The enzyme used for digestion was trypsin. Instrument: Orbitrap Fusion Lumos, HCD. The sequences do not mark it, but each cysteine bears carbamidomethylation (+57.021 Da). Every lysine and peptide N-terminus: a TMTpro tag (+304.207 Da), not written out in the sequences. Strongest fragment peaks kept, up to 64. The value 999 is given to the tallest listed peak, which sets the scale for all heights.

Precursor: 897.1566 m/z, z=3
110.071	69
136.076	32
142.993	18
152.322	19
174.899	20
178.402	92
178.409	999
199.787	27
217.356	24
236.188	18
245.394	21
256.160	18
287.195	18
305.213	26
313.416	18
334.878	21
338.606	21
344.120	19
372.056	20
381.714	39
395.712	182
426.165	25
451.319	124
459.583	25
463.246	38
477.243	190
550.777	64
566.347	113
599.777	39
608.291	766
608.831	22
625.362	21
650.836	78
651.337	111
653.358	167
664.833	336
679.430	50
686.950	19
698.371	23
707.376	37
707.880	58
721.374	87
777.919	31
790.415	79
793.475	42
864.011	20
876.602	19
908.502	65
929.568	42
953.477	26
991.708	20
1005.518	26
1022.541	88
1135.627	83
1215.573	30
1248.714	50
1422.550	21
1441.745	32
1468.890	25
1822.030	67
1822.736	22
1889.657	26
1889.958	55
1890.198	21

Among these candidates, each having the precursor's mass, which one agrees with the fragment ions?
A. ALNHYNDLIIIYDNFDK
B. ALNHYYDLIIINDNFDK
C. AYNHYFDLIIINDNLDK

AYNHYFDLIIINDNLDK, choice C. b and y ions matched in the spectrum: 2 for A, 2 for B and 20 for C.

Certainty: 0.99
Fragment matches:
y1 451.319
y2 566.347
y3 679.430
y4 793.475
y5 908.502
y6 1022.541
y7 1135.627
y8 1248.714
b3 653.358
b4 790.415
b4^2+ 395.712
b5 953.477
b5^2+ 477.243
b6^2+ 550.777
b7 1215.573
b7^2+ 608.291
b8^2+ 664.833
b9 1441.745
b9^2+ 721.374
b10^2+ 777.919
y6-17 1005.518
b7-17^2+ 599.777
a3 625.362
internal NDN 344.120
internal YFD 426.165
imm H 110.071
imm Y 136.076
intact tag 305.213